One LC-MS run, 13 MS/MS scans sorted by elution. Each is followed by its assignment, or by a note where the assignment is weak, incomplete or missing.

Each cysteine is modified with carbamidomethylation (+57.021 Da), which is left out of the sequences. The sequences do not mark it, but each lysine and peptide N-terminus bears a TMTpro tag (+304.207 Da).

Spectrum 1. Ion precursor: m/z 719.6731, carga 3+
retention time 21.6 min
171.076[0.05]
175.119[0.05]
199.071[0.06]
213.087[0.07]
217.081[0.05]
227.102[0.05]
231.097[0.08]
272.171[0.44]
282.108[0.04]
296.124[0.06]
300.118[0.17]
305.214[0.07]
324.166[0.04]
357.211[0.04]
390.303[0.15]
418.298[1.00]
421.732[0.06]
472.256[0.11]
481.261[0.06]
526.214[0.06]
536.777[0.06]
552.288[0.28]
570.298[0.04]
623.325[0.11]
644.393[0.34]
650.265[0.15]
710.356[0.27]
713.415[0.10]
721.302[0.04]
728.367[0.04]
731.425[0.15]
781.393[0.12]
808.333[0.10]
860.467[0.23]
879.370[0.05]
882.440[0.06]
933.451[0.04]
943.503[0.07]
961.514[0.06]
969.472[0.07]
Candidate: IPESETESTASAPNS(ph)PR
ID confidence: very strong, 99%
PTMs: phosphorylation on S15
Calculated mass: 2155.9959 Da
Backbone bonds with an ion: 11 of 16
Stretches of unproven order: P2-E3, E7-T9, P13-S15
Interpreted peaks:
m/z 175.119: y1
m/z 199.071: internal-ES-H2O
m/z 213.087: internal-ET-H2O
m/z 217.081: internal-ES
m/z 227.102: internal-PE
m/z 231.097: internal-ET
m/z 272.171: y2
m/z 305.214: tag ion
m/z 390.303: a1
m/z 418.298: b1
m/z 552.288: y5-H3PO4
m/z 623.325: y6-H3PO4
m/z 644.393: b3
m/z 650.265: y5
m/z 710.356: y7-H3PO4
m/z 713.415: b4-H2O
m/z 721.302: y6
m/z 731.425: b4
m/z 781.393: y8-H3PO4
m/z 808.333: y7
m/z 860.467: b5
m/z 879.370: y8
m/z 882.440: y9-H3PO4
m/z 943.503: b6-H2O
m/z 961.514: b6
m/z 969.472: y10-H3PO4

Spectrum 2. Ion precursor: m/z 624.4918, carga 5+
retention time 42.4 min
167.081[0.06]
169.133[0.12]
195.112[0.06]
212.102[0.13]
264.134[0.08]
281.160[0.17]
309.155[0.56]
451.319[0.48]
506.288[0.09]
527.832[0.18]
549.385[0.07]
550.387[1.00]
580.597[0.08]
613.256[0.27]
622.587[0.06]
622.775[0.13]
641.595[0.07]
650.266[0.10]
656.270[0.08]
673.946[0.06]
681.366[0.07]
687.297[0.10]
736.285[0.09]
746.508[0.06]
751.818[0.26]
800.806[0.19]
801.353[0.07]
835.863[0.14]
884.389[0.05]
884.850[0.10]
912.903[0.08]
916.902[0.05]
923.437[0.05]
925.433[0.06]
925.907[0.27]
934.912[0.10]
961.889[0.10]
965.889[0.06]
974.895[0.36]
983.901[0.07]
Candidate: SNSQSDS(ph)HDEEVS(ph)PTPPNPVVK
ID confidence: moderate, 75%
Alternative assignments: SNSQSDS(ph)HDEEVSPT(ph)PPNPVVK (very weak, 10%); SNSQS(ph)DSHDEEVS(ph)PTPPNPVVK (very weak, 5%)
Interpreted peaks, assuming the first:
m/z 195.112: internal-PP
m/z 212.102: internal-PN
m/z 309.155: internal-PPN
m/z 451.319: y1
m/z 506.288: b2
m/z 527.832: y7++
m/z 550.387: y2
m/z 622.775: b9-H3PO4++
m/z 687.297: b10-H3PO4++
m/z 736.285: b10++
m/z 746.508: y4
m/z 751.818: b11-H3PO4++
m/z 800.806: b11++
m/z 801.353: b12-H3PO4++
m/z 884.850: b13-H3PO4++
m/z 923.437: b6
m/z 983.901: b15-H3PO4++

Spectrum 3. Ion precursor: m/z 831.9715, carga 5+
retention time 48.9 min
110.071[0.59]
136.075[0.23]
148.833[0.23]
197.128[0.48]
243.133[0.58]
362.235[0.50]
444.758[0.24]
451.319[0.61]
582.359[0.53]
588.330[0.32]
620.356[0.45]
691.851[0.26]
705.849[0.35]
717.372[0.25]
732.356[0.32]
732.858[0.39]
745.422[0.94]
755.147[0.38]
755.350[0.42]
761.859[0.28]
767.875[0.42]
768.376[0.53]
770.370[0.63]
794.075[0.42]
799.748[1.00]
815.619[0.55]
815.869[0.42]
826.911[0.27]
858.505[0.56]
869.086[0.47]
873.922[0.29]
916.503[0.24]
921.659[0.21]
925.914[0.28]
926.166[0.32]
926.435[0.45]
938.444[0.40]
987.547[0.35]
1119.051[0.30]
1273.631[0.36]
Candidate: GPEENYSRPEAPNEFY(ph)DGDHDNDKESDVEI
ID confidence: weak, 40%
Alternative assignments: GPEENYSRPEAPNEFYDGDHDNDKES(ph)DVEI (very weak, 20%)
Interpreted peaks, assuming the first:
m/z 110.071: H immonium
m/z 136.075: Y immonium
m/z 243.133: y2-H2O
m/z 362.235: b1
m/z 588.330: b3
m/z 717.372: b4
m/z 732.356: b10++
m/z 732.858: b10++ isotope
m/z 767.875: b11++
m/z 768.376: b11++ isotope

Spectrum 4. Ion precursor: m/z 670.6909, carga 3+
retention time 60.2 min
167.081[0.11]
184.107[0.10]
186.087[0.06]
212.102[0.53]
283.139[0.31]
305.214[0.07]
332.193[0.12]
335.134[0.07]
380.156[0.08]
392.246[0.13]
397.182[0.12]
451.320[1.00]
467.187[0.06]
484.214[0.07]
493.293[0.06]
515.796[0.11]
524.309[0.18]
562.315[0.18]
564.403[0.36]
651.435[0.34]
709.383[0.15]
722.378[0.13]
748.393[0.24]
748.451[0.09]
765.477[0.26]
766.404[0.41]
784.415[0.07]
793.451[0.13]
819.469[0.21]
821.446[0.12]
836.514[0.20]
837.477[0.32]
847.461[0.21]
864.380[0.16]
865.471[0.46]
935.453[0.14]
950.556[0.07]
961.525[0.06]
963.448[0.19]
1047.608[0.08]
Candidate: STS(ph)FGVPNANSIK
ID confidence: very strong, 98%
PTMs: phosphorylation on S3
Calculated mass: 2009.0480 Da
Backbone bonds with an ion: 10 of 12
Stretches of unproven order: S3-G5
Interpreted peaks:
m/z 184.107: internal-PN-CO
m/z 186.087: internal-NA
m/z 212.102: internal-PN
m/z 283.139: internal-PNA
m/z 305.214: tag ion
m/z 392.246: b1
m/z 397.182: internal-PNAN
m/z 451.320: y1
m/z 484.214: internal-PNANS
m/z 493.293: b2
m/z 515.796: y7-NH3++
m/z 524.309: y7++
m/z 562.315: b3-H3PO4
m/z 564.403: y2
m/z 651.435: y3
m/z 709.383: b4-H3PO4
m/z 748.451: y4-NH3
m/z 765.477: y4
m/z 766.404: b5-H3PO4
m/z 836.514: y5
m/z 864.380: b5
m/z 865.471: b6-H3PO4
m/z 935.453: a6
m/z 950.556: y6
m/z 963.448: b6
m/z 1047.608: y7

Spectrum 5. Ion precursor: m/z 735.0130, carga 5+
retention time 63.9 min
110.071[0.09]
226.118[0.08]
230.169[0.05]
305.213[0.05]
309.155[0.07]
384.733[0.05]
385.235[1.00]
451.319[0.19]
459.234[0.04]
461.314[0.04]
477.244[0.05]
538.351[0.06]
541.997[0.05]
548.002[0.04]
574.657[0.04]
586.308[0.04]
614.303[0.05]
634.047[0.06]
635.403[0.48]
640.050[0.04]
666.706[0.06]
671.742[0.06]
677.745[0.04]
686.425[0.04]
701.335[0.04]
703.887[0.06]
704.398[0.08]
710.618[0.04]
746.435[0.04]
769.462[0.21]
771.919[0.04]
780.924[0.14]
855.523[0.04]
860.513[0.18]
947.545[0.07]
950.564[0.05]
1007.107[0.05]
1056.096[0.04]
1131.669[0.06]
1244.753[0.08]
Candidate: RPQT(ph)PPKIDYLLPGPGPAHSPQPSK
ID confidence: very strong, 99%
PTMs: phosphorylation on T4
Calculated mass: 3670.0218 Da
Backbone bonds with an ion: 11 of 24
Stretches of unproven order: P2-Q3, T4-D9, Y10-L11, P13-G14, P15-H19, P21-Q22
Interpreted peaks:
m/z 110.071: H immonium
m/z 226.118: internal-PQ
m/z 305.213: tag ion
m/z 309.155: internal-PGPG
m/z 385.235: b4-H3PO4++
m/z 451.319: y1
m/z 461.314: b1
m/z 477.244: internal-PGPGPA
m/z 538.351: y2
m/z 574.657: b9+++
m/z 635.403: y3
m/z 666.706: b11+++
m/z 686.425: b3
m/z 703.887: y11++
m/z 704.398: b12+++
m/z 746.435: y4-NH3
m/z 769.462: b4-H3PO4
m/z 771.919: y13-H2O++
m/z 780.924: y13++
m/z 855.523: internal-PPKID
m/z 860.513: y5
m/z 947.545: y6
m/z 950.564: b11-H3PO4++
m/z 1007.107: b12-H3PO4++
m/z 1056.096: b12++

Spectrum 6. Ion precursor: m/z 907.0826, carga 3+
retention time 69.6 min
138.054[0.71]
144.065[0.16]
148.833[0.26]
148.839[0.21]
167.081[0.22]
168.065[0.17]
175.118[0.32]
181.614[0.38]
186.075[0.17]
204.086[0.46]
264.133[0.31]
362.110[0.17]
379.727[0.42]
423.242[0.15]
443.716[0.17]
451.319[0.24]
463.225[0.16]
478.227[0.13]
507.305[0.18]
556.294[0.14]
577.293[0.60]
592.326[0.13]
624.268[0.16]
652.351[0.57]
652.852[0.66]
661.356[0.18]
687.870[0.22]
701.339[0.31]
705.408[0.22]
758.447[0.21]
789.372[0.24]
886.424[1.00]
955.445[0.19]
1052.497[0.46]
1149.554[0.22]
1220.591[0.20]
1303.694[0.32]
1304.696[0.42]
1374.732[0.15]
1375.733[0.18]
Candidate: RLS(ph)DSPVFDAPPS(ph)PPDSLSDR
ID confidence: strong, 95%
PTMs: phosphorylation on S3 and phosphorylation on S13
Calculated mass: 2718.2264 Da
Backbone bonds with an ion: 6 of 20
Stretches of unproven order: R1-D9, P11-S13, P15-D16, S17-D20
Interpreted peaks:
m/z 175.118: y1
m/z 362.110: internal-PPS(ph)
m/z 379.727: b4-H3PO4++
m/z 423.242: b5-H3PO4++
m/z 443.716: y8++
m/z 463.225: b5-H2O++
m/z 478.227: y9-H3PO4++
m/z 577.293: y5
m/z 624.268: y11++
m/z 652.351: b9-H3PO4++
m/z 652.852: b9-H3PO4++ isotope
m/z 687.870: b10-H3PO4++
m/z 701.339: b9++
m/z 758.447: b4-H3PO4
m/z 789.372: y7
m/z 886.424: y8
m/z 955.445: y9-H3PO4
m/z 1052.497: y10-H3PO4
m/z 1149.554: y11-H3PO4
m/z 1220.591: y12-H3PO4
m/z 1303.694: b9-H3PO4
m/z 1304.696: b9-H3PO4 isotope
m/z 1374.732: b10-H3PO4
m/z 1375.733: b10-H3PO4 isotope

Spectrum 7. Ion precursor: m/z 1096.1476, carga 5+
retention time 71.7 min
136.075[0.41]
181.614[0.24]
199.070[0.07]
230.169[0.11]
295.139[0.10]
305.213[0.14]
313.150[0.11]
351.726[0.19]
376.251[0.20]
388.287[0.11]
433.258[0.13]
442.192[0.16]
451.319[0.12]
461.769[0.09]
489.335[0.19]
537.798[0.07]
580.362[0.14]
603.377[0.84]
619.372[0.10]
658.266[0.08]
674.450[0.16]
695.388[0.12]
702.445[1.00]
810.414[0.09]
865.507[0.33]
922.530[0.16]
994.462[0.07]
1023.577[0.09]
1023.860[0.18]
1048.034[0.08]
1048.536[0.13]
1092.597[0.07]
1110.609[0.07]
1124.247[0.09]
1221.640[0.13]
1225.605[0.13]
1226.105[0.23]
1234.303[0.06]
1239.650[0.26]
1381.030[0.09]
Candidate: AINVYGTSEPSQESELTTVGEKPEEPKDEVEVS(ph)DDDEK
ID confidence: strong, 85%
PTMs: phosphorylation on S33
Calculated mass: 5475.6976 Da
Backbone bonds with an ion: 13 of 37
Stretches of unproven order: P10-D34
Interpreted peaks:
m/z 136.075: Y immonium
m/z 295.139: internal-PSQ-H2O
m/z 305.213: tag ion
m/z 313.150: internal-PSQ
m/z 376.251: b1
m/z 442.192: internal-EPSQ
m/z 451.319: y1
m/z 489.335: b2
m/z 580.362: y2
m/z 603.377: b3
m/z 619.372: internal-GEK
m/z 658.266: internal-PSQESE
m/z 674.450: a4
m/z 695.388: y3
m/z 702.445: b4
m/z 810.414: y4
m/z 865.507: b5
m/z 922.530: b6
m/z 994.462: y6-H3PO4
m/z 1023.577: b7
m/z 1048.034: y13-H3PO4++
m/z 1048.536: y13-H3PO4++ isotope
m/z 1092.597: b8-H2O
m/z 1110.609: b8
m/z 1221.640: b9-H2O
m/z 1225.605: y16-H3PO4++
m/z 1226.105: y16-H3PO4++ isotope
m/z 1239.650: b9

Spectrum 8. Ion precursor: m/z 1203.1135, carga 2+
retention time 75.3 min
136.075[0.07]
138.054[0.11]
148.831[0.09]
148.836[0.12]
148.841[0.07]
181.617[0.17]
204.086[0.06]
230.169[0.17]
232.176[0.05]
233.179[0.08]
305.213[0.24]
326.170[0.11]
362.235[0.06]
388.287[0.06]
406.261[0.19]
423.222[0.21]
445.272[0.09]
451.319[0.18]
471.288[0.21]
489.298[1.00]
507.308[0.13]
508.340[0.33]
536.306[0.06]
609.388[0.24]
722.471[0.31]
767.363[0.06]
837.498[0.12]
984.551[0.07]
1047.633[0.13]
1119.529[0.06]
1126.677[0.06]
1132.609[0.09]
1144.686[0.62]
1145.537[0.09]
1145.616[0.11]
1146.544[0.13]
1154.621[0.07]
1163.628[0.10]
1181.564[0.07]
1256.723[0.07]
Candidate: TT(ph)PTMSEEPPLDLTGK
ID confidence: weak, 45%
Alternative assignments: TTPT(ph)MSEEPPLDLTGK (very weak, 35%); TTPTMS(ph)EEPPLDLTGK (very weak, 15%)
Interpreted peaks, assuming the first:
m/z 305.213: tag ion
m/z 326.170: internal-PLD
m/z 406.261: b1
m/z 423.222: internal-PPLD
m/z 451.319: y1
m/z 489.298: b2-H3PO4
m/z 508.340: y2
m/z 536.306: internal-PPLDL
m/z 609.388: y3
m/z 722.471: y4
m/z 767.363: b4-H2O
m/z 837.498: y5
m/z 1047.633: y7
m/z 1126.677: y8-H2O
m/z 1144.686: y8

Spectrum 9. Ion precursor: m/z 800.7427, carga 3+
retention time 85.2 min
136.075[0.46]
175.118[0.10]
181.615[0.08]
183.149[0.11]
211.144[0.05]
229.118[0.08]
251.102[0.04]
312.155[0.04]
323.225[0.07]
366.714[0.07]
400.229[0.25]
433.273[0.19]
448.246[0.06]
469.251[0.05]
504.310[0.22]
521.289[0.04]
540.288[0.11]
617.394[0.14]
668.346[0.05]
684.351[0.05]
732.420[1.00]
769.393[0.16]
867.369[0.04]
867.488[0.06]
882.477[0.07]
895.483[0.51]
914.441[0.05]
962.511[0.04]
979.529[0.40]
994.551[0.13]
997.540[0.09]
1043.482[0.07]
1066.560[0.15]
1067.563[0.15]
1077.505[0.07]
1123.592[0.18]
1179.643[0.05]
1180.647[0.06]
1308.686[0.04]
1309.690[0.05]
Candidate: QALDYVELSPLTQAS(ph)PQR
ID confidence: very strong, 99%
PTMs: phosphorylation on S15
Calculated mass: 2399.2058 Da
Backbone bonds with an ion: 11 of 17
Stretches of unproven order: L8-S9, P10-L11, T12-S15, P16-Q17
Interpreted peaks:
m/z 136.075: Y immonium
m/z 175.118: y1
m/z 183.149: internal-PL-CO
m/z 211.144: internal-PL
m/z 229.118: internal-LD
m/z 400.229: y3
m/z 433.273: b1
m/z 469.251: y4-H3PO4
m/z 504.310: b2
m/z 540.288: y5-H3PO4
m/z 617.394: b3
m/z 668.346: y6-H3PO4
m/z 732.420: b4
m/z 769.393: y7-H3PO4
m/z 867.369: y7
m/z 867.488: a5
m/z 882.477: y8-H3PO4
m/z 895.483: b5
m/z 979.529: y9-H3PO4
m/z 994.551: b6
m/z 1066.560: y10-H3PO4
m/z 1067.563: y10-H3PO4 isotope
m/z 1077.505: y9
m/z 1123.592: b7
m/z 1179.643: y11-H3PO4
m/z 1180.647: y11-H3PO4 isotope
m/z 1308.686: y12-H3PO4
m/z 1309.690: y12-H3PO4 isotope

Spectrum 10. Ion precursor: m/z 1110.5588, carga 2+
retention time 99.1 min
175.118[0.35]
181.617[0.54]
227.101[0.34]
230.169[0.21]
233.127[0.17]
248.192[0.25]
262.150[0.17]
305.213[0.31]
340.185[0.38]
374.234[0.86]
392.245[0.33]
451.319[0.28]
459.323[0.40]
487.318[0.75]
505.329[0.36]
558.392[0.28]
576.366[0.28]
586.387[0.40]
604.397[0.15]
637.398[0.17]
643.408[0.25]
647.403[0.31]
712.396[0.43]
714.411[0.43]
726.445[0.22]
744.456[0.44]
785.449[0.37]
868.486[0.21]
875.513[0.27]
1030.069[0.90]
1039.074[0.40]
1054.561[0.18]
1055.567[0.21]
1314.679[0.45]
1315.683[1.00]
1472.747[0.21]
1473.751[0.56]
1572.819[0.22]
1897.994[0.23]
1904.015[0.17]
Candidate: SLVGT(ph)PYWM(ox)APELISR
ID confidence: moderate, 80%
Alternative assignments: S(ph)LVGTPYWM(ox)APELISR (very weak, 20%)
Interpreted peaks, assuming the first:
m/z 175.118: y1
m/z 262.150: y2
m/z 305.213: tag ion
m/z 340.185: internal-PEL
m/z 392.245: b1
m/z 487.318: b2-H2O
m/z 505.329: b2
m/z 586.387: b3-H2O
m/z 604.397: b3
m/z 643.408: b4-H2O
m/z 714.411: y6
m/z 744.456: b5-H3PO4
m/z 785.449: y7
m/z 868.486: y8-CH4SO
m/z 1054.561: y9-CH4SO
m/z 1055.567: y9-CH4SO isotope
m/z 1314.679: y11-CH4SO

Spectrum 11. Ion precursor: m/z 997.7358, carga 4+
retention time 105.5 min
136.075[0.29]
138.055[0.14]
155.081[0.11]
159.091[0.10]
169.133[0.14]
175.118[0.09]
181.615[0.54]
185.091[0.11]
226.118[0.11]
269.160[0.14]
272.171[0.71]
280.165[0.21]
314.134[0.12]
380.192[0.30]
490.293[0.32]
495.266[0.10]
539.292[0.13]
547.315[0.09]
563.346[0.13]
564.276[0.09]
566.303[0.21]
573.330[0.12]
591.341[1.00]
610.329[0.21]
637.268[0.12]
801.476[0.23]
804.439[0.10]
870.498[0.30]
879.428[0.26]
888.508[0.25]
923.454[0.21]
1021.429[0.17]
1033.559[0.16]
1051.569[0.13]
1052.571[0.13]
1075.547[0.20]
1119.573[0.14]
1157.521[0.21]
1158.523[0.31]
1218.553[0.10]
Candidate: GGATPLSYPSPGPQPPGPSWTATFDPVPTDAPTS(ph)PR
ID confidence: strong, 85%
PTMs: phosphorylation on S34
Calculated mass: 3986.9053 Da
Backbone bonds with an ion: 9 of 35
Stretches of unproven order: G1-A3, P5-L6, P9-V27, P28-A31, P32-S34
Interpreted peaks:
m/z 136.075: Y immonium
m/z 155.081: internal-PG
m/z 159.091: W immonium
m/z 175.118: y1
m/z 185.091: internal-PS
m/z 226.118: internal-PQ
m/z 272.171: y2
m/z 314.134: internal-PTD
m/z 380.192: internal-PGPQ
m/z 490.293: b3
m/z 539.292: y5-H3PO4
m/z 563.346: a4
m/z 564.276: internal-PSPGPQ
m/z 573.330: b4-H2O
m/z 591.341: b4
m/z 610.329: y6-H3PO4
m/z 637.268: y5
m/z 801.476: b6
m/z 870.498: b7-H2O
m/z 888.508: b7
m/z 923.454: y9-H3PO4
m/z 1021.429: y9
m/z 1033.559: b8-H2O
m/z 1051.569: b8
m/z 1052.571: b8 isotope
m/z 1119.573: y11-H3PO4

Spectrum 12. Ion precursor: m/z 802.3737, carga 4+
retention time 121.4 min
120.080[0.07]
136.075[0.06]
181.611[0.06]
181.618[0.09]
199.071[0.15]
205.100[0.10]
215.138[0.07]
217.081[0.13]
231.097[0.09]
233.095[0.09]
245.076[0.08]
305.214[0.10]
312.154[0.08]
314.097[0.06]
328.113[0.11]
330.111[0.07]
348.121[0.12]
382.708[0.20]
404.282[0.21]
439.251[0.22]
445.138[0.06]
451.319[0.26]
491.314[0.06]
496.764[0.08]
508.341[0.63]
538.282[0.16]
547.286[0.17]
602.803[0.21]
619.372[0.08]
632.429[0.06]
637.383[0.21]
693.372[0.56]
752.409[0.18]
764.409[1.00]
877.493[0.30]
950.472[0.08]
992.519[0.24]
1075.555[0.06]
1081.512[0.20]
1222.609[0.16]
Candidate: VSSDALDTELLTMTDMMS(ph)EDEGK
ID confidence: very strong, 98%
PTMs: phosphorylation on S18
Calculated mass: 3205.4615 Da
Backbone bonds with an ion: 11 of 22
Stretches of unproven order: S3-D4, T8-E9, L10-E19
Interpreted peaks:
m/z 199.071: internal-DT-H2O
m/z 205.100: internal-TM-CO
m/z 215.138: internal-LT
m/z 217.081: internal-DT
m/z 231.097: internal-TE
m/z 233.095: internal-TM
m/z 245.076: internal-ED
m/z 305.214: tag ion
m/z 330.111: internal-MTD-H2O
m/z 348.121: internal-MTD
m/z 404.282: b1
m/z 451.319: y1
m/z 491.314: b2
m/z 508.341: y2
m/z 619.372: y3-H2O
m/z 637.383: y3
m/z 693.372: b4
m/z 752.409: y4
m/z 764.409: b5
m/z 877.493: b6
m/z 950.472: y6-H3PO4
m/z 992.519: b7
m/z 1075.555: b8-H2O
m/z 1081.512: y7-H3PO4
m/z 1222.609: b9

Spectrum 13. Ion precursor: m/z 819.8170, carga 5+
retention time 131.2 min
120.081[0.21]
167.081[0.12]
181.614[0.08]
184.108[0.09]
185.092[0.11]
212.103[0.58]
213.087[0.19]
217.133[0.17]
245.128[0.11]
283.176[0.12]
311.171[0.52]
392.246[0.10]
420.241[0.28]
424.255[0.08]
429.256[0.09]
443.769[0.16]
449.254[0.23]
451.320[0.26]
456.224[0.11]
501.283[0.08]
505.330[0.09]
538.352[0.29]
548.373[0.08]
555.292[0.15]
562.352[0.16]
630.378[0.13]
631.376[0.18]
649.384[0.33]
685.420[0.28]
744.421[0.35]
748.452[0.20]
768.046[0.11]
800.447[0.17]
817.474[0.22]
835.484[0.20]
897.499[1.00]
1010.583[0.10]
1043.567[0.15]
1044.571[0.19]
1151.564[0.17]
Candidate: SLGSVSPS(ph)SSGFSSPHSGSTISIPFPNVLPDFSK
ID confidence: very weak, 30%
Alternative assignments: SLGSVSPSSSGFSS(ph)PHSGSTISIPFPNVLPDFSK (very weak, 20%); SLGSVS(ph)PSSSGFSSPHSGSTISIPFPNVLPDFSK (very weak, 10%); SLGSVSPSS(ph)SGFSSPHSGSTISIPFPNVLPDFSK (very weak, 5%)
Interpreted peaks, assuming the first:
m/z 120.081: F immonium
m/z 167.081: internal-SP-H2O
m/z 184.108: internal-PN-CO
m/z 185.092: internal-SP
m/z 212.103: internal-PN
m/z 213.087: internal-PD
m/z 217.133: internal-PF-CO
m/z 245.128: internal-PF
m/z 311.171: internal-PNV
m/z 392.246: b1
m/z 424.255: internal-PNVL
m/z 449.254: y5++
m/z 451.320: y1
m/z 456.224: internal-PFPN
m/z 505.330: b2
m/z 538.352: y2
m/z 555.292: internal-PFPNV
m/z 562.352: b3
m/z 631.376: b4-H2O
m/z 649.384: b4
m/z 685.420: y3
m/z 748.452: b5
m/z 800.447: y4
m/z 817.474: b6-H2O
m/z 835.484: b6
m/z 897.499: y5
m/z 1010.583: y6

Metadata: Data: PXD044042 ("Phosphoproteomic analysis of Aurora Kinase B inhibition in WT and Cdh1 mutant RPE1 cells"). The sample under study is from Homo sapiens. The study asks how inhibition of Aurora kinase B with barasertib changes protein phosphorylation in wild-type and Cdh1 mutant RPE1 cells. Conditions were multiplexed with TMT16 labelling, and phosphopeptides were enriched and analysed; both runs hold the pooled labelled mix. Sample conditions: strain: RPE1; material: cells; tmt mix: wild type and Cdh1 mutant, barasertib and untreated. Proteins were proteolysed with trypsin. Fragmentation by HCD; spectra measured on Orbitrap Eclipse.